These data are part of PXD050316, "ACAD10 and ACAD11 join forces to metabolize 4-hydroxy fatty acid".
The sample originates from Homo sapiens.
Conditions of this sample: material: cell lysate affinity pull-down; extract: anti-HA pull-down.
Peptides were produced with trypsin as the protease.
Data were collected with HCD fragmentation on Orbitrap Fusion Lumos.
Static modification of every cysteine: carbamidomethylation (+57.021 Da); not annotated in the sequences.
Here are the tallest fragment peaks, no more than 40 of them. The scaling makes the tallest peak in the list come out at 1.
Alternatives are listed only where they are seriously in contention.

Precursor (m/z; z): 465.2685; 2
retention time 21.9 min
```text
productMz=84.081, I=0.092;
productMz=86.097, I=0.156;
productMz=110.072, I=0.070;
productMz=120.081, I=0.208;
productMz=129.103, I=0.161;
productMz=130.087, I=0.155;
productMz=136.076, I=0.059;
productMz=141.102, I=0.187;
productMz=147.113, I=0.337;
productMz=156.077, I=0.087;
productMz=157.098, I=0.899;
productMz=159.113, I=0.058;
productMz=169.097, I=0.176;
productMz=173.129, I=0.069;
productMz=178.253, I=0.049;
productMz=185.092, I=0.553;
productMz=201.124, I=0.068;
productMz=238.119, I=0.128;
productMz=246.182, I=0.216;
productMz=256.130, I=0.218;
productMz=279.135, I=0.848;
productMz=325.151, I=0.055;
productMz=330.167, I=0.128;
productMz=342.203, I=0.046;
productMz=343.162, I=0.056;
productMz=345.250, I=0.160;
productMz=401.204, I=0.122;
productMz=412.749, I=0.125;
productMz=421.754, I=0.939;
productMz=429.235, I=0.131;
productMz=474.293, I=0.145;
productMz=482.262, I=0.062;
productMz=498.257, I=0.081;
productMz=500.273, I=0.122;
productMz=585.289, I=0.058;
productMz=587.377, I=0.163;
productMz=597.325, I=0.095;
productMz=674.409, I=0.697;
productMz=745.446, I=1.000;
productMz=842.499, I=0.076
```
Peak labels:
m/z 147.113: y1+ +K
m/z 246.182: y2+ +V
m/z 345.250: y3+ +V
m/z 474.293: y4+ +E
m/z 587.377: y5+ +I
m/z 674.409: y6+ +S
m/z 745.446: y7+ +A
m/z 842.499: y8+ +P
m/z 421.754: y8++
m/z 185.092: b2+ +SP
m/z 256.130: b3+ +A
m/z 343.162: b4+ +S
m/z 585.289: b6+ +IE
m/z 129.103: y1-H2O+
m/z 130.087: y1-NH3+
m/z 412.749: y8-H2O++
m/z 238.119: b3-H2O+
m/z 325.151: b4-H2O+
m/z 157.098: a2+
m/z 141.102: int. PA-CO
m/z 169.097: int. PA
m/z 173.129: int. SI-CO
m/z 201.124: int. SI
m/z 330.167: int. SIE
m/z 342.203: int. IEV
m/z 401.204: int. ASIE
m/z 429.235: int. SIEV
m/z 498.257: int. PASIE
m/z 597.325: int. PASIEV
m/z 84.081: immonium K-NH3
m/z 86.097: immonium L/I
Call: SPASIEVVK
Conf.: 99%
Error: -0.5 ppm
Explained intensity: 83%
Bonds covered: 8 of 8
Source protein: Guanine nucleotide-binding protein-like 3 (GNL3, Q9BVP2)
Residues: 324-332
Observed mass: 928.522 Da
Order not shown by the fragments: none